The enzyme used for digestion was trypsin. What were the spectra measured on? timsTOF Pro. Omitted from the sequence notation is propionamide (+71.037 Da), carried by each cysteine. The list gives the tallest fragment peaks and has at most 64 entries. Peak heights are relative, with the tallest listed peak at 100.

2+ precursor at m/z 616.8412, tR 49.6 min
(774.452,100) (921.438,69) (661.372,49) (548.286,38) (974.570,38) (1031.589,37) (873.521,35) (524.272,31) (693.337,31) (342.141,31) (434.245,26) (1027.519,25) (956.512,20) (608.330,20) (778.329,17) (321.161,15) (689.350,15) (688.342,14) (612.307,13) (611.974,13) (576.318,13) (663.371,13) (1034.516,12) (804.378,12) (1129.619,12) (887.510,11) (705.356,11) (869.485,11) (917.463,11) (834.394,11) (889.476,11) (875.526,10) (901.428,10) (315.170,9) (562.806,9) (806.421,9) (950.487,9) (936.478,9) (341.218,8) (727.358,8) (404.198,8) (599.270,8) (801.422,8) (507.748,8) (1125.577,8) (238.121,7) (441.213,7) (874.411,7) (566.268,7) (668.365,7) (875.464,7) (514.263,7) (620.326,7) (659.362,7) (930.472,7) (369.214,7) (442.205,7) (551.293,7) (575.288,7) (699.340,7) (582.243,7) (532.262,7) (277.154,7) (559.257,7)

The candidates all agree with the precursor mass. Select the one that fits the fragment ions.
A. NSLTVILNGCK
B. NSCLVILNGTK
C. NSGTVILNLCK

The peptide is NSGTVILNLCK (C).

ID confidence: near certain
Labelled peaks: 321.161 y2, 434.245 y3, 548.286 y4, 661.372 y5, 774.452 y6, 873.521 y7, 974.570 y8, 1031.589 y9, 551.293 y10-NH3^2, 342.141 b4-H2O, 441.213 b5-H2O, 668.365 b7-NH3, 608.330 precursor-NH3^2, 341.218 int ILN